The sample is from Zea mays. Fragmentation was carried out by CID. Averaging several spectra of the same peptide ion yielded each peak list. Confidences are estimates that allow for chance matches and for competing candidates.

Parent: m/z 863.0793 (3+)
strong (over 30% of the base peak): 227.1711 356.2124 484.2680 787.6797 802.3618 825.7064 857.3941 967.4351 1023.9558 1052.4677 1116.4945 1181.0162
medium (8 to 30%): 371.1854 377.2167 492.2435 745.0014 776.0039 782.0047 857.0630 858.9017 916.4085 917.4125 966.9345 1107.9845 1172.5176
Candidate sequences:
* LLEQGNTDLGYDAAKDEYVDMVK, confident, 99%
Elemental formula: C112H175N27O41S
Theoretical neutral mass: 2586.2159 Da
Matched intensity: 87%
Cleavages seen: 11 of 22
Source protein: Chaperonin CPN60-2, mitochondrial (CPN60II, Q43298)
Location: 502-524
Order not fixed by the main ion series: G10-E17, Y18-V19, M21-K23
Assigned peaks: 227.1711 -> b2, 356.2124 -> b3, 371.1854 -> int. LEQ, 377.2167 -> y3, 484.2680 -> b4, 492.2435 -> y4, 787.6797 -> y21+++, 802.3618 -> y14++, 857.0630 -> parent-H2O+++, 857.3941 -> parent-NH3+++, 858.9017 -> y15++, 916.4085 -> y16++, 917.4125 -> b17++, 966.9345 -> y17++, 967.4351 -> y17++ isotope, 1023.9558 -> y18++, 1052.4677 -> y19++, 1107.9845 -> y20-NH3++, 1116.4945 -> y20++, 1172.5176 -> y21-NH3++, 1181.0162 -> y21++